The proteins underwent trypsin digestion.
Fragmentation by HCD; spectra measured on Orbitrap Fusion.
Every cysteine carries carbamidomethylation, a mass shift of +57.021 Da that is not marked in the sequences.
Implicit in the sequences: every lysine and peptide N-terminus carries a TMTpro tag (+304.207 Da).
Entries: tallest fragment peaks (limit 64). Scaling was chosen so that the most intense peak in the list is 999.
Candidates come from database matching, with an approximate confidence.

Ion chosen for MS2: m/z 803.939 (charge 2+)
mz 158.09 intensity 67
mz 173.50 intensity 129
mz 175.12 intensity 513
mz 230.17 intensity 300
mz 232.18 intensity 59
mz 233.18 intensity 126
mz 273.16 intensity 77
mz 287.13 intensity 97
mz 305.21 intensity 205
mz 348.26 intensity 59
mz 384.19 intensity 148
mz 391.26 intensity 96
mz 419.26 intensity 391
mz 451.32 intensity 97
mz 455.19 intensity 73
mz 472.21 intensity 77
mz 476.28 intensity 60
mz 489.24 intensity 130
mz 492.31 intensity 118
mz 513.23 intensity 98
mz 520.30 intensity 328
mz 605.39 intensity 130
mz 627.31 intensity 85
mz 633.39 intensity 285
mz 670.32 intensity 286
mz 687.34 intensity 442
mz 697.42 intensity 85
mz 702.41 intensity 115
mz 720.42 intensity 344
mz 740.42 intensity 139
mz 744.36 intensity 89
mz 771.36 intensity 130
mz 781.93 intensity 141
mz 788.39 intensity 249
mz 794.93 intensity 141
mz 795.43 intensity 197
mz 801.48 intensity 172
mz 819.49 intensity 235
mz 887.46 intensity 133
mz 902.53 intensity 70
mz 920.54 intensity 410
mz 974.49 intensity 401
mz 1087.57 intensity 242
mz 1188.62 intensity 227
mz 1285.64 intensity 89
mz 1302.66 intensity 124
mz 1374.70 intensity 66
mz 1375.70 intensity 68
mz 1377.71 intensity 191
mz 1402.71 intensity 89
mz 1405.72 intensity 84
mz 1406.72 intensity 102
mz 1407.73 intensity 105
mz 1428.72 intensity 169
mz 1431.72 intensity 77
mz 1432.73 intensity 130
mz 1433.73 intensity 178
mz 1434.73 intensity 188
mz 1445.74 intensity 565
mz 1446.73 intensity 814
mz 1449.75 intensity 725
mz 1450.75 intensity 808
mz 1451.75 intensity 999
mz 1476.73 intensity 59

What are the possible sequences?
NTLSVTPTGQER (99%)

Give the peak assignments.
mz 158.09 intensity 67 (y1-NH3+)
mz 173.50 intensity 129 (unknown)
mz 175.12 intensity 513 (y1+)
mz 230.17 intensity 300 (unknown)
mz 232.18 intensity 59 (unknown)
mz 233.18 intensity 126 (unknown)
mz 273.16 intensity 77 (unknown)
mz 287.13 intensity 97 (y2-NH3+)
mz 305.21 intensity 205 (tag ion)
mz 348.26 intensity 59 (unknown)
mz 384.19 intensity 148 (internal PTGQ)
mz 391.26 intensity 96 (a1+)
mz 419.26 intensity 391 (b1+)
mz 451.32 intensity 97 (unknown)
mz 455.19 intensity 73 (unknown)
mz 472.21 intensity 77 (y4-NH3+)
mz 476.28 intensity 60 (unknown)
mz 489.24 intensity 130 (y4+)
mz 492.31 intensity 118 (a2+)
mz 513.23 intensity 98 (internal PTGQE)
mz 520.30 intensity 328 (b2+)
mz 605.39 intensity 130 (a3+)
mz 627.31 intensity 85 (unknown)
mz 633.39 intensity 285 (b3+)
mz 670.32 intensity 286 (y6-NH3+)
mz 687.34 intensity 442 (y6+)
mz 697.42 intensity 85 (unknown)
mz 702.41 intensity 115 (b4-H2O+)
mz 720.42 intensity 344 (b4+)
mz 740.42 intensity 139 (unknown)
mz 744.36 intensity 89 (unknown)
mz 771.36 intensity 130 (y7-NH3+)
mz 781.93 intensity 141 (unknown)
mz 788.39 intensity 249 (y7+)
mz 794.93 intensity 141 (prec-H2O++)
mz 795.43 intensity 197 (prec-NH3++)
mz 801.48 intensity 172 (b5-H2O+)
mz 819.49 intensity 235 (b5+)
mz 887.46 intensity 133 (y8+)
mz 902.53 intensity 70 (b6-H2O+)
mz 920.54 intensity 410 (b6+)
mz 974.49 intensity 401 (y9+)
mz 1087.57 intensity 242 (y10+)
mz 1188.62 intensity 227 (y11+)
mz 1285.64 intensity 89 (unknown)
mz 1302.66 intensity 124 (unknown)
mz 1374.70 intensity 66 (unknown)
mz 1375.70 intensity 68 (unknown)
mz 1377.71 intensity 191 (unknown)
mz 1402.71 intensity 89 (unknown)
mz 1405.72 intensity 84 (unknown)
mz 1406.72 intensity 102 (unknown)
mz 1407.73 intensity 105 (unknown)
mz 1428.72 intensity 169 (unknown)
mz 1431.72 intensity 77 (unknown)
mz 1432.73 intensity 130 (unknown)
mz 1433.73 intensity 178 (unknown)
mz 1434.73 intensity 188 (unknown)
mz 1445.74 intensity 565 (unknown)
mz 1446.73 intensity 814 (unknown)
mz 1449.75 intensity 725 (unknown)
mz 1450.75 intensity 808 (unknown)
mz 1451.75 intensity 999 (unknown)
mz 1476.73 intensity 59 (unknown)